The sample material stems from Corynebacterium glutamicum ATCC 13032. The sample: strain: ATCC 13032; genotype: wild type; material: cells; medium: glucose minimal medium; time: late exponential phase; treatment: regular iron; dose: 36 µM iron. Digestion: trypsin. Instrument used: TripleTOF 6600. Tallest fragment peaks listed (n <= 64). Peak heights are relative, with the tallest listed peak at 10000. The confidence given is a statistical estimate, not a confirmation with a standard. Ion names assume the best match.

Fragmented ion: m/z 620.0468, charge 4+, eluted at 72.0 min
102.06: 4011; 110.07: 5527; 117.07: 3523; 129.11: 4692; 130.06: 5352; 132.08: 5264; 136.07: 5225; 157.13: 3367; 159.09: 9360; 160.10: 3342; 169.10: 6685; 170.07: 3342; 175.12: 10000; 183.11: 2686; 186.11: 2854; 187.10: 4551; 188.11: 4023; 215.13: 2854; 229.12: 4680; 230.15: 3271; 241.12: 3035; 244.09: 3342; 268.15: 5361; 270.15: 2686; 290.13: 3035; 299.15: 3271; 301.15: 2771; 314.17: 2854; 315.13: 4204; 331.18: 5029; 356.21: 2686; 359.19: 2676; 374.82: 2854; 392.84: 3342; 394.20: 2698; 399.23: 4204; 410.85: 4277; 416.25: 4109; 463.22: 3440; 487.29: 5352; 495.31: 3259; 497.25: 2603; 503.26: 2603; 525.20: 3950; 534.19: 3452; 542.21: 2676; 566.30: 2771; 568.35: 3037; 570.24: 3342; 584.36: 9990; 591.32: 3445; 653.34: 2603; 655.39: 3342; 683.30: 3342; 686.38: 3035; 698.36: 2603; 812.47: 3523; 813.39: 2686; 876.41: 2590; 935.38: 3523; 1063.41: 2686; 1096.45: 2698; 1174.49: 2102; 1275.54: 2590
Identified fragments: y4 = 487.29, y5 +P = 584.36, b5 = 683.30, b7 +HD = 935.38, b9-18 = 1174.49, b10-18 = 1275.54, immonium E = 102.06, immonium H = 110.07, immonium W = 159.09
Best match: WMDHIHDQETTAWELPALQR
Reliability: possible, 60%